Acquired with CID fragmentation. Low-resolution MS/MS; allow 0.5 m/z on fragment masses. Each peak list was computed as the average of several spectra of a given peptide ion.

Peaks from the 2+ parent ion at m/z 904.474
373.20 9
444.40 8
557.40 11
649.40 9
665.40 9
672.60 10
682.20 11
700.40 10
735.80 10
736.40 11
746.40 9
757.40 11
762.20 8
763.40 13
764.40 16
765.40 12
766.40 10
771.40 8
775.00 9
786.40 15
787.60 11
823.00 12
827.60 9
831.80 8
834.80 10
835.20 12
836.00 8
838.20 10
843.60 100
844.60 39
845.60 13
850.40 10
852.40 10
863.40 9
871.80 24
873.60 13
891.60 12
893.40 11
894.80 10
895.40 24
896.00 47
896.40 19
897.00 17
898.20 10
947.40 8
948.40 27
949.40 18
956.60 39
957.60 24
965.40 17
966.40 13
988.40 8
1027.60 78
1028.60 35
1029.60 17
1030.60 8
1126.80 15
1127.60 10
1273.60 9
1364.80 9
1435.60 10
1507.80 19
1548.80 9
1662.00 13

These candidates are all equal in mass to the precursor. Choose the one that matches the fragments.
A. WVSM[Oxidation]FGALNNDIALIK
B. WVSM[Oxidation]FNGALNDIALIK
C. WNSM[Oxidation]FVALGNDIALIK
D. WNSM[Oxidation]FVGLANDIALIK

C
Matching b and y ions: 10 for A, 12 for B, 18 for C and 15 for D.

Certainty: 0.99
Marked peaks: y3 at 373.20, y4 at 444.40, y5 at 557.40, b5-NH3 at 665.40, y6 at 672.60, b5 at 682.20, b6-H2O at 763.40, b6-NH3 at 764.40, y7 at 786.40, b7-NH3 at 835.20, y8 at 843.60, y8 iso1 at 844.60, b7 at 852.40, precursor-H2O²⁺ at 895.40, b8-H2O at 947.40, b8-NH3 at 948.40, b8-NH3 iso1 at 949.40, y9 at 956.60, y9 iso1 at 957.60, b8 at 965.40, b8 iso1 at 966.40, y10 at 1027.60, y10 iso1 at 1028.60, y11 at 1126.80, y12 at 1273.60, b12 at 1364.80, b13 at 1435.60, y14 at 1507.80, b14 at 1548.80, b15 at 1662.00